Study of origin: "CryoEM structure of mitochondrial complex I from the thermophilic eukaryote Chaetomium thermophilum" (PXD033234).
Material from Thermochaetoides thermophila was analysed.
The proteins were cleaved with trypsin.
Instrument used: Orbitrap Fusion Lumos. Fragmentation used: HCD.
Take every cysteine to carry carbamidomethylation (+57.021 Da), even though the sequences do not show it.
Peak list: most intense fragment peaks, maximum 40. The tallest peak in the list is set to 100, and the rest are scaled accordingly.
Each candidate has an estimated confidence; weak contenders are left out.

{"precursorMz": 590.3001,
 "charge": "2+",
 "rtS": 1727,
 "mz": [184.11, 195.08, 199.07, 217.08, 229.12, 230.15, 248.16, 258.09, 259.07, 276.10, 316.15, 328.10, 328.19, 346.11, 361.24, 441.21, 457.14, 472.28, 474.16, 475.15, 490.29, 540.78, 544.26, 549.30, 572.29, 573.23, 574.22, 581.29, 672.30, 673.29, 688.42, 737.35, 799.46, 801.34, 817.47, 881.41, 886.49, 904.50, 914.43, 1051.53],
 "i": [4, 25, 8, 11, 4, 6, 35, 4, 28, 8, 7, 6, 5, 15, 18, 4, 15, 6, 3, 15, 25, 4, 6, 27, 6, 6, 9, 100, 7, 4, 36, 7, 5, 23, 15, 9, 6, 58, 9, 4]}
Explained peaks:
  248.16 y2 +TK
  361.24 y3 +I
  490.29 y4 +E
  688.42 y6 +VV
  817.47 y7 +E
  904.50 y8 +S
  1051.53 y9 +M(ox)
  276.10 b2 +QM(ox)
  230.15 y2-H2O
  472.28 y4-H2O
  799.46 y7-H2O
  886.49 y8-H2O
  258.09 b2-H2O
  259.07 b2-NH3
  346.11 b3-NH3
  474.16 b4-H2O
  475.15 b4-NH3
  573.23 b5-H2O
  574.22 b5-NH3
  672.30 b6-H2O
  673.29 b6-NH3
  801.34 b7-H2O
  914.43 b8-H2O
  581.29 prec-H2O(2+)
  199.07 internal SE-H2O
  217.08 internal SE
  229.12 internal EV
  316.15 internal SEV
  328.19 internal EVV
Proposed sequence: QM(ox)SEVVEITK
Confidence: 0.99
PTMs: oxidation on M2; Formula: C49H86N12O19S; Precursor error: +0.3 ppm; Matched intensity: 81%; Backbone bonds with an ion: 7 of 9; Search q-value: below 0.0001; From protein: ATP synthase subunit 4 (CTHT_0003360, G0RZL3); Taxon: Chaetomium thermophilum; Observed mass: 1178.586 Da; Order taken from the database: T9-K10